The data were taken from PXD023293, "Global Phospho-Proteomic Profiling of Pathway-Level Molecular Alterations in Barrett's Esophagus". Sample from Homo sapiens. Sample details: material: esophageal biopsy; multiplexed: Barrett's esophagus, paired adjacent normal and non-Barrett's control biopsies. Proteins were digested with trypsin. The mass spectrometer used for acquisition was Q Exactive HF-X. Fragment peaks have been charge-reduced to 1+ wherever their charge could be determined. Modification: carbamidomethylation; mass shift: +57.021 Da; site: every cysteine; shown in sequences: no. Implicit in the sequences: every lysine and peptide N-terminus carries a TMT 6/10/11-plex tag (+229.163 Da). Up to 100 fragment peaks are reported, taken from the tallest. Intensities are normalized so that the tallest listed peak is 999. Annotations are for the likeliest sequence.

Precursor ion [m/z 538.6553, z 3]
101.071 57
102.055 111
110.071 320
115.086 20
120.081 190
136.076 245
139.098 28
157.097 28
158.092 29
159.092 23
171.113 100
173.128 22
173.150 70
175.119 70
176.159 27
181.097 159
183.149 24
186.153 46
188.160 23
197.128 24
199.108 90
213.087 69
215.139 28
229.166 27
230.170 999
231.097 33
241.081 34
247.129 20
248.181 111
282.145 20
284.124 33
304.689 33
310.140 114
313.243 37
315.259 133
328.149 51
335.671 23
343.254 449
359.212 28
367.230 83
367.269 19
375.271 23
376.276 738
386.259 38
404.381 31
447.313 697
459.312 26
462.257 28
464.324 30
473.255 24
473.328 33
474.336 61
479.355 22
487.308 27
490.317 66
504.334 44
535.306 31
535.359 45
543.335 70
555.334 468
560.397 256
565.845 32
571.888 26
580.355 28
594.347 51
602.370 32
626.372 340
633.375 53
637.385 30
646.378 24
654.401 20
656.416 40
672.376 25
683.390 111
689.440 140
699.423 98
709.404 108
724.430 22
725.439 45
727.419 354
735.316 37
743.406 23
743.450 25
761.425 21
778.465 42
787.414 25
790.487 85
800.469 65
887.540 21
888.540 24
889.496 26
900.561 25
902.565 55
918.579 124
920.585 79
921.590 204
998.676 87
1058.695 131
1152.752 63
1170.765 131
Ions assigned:
y1+	376.276
y2+	447.313
y3+	560.397
y4+	689.440
y5+	790.487
y6+	887.540
b1+	343.254
b3+	555.334
b4+	626.372
b5+	727.419
b5-H2O+	709.404
a1+	315.259
a5+	699.423
int PDA	284.124
int PTE-H2O	310.140
int PTE	328.149
immonium E	102.055
intact tag	230.170
Call: LPDATPTELAK (near certain, 99%)
Mods: only the fixed ones
Elemental formula: C67[13C]8H126N14[15N]2O22
Calculated mass: 1612.9442 Da
Matched intensity: 54%
Cleavages seen: 9 of 10
Protein: Vitamin D-binding protein (GC, P02774)
Position in protein: 430-440
Residues the ladder does not order: P2-D3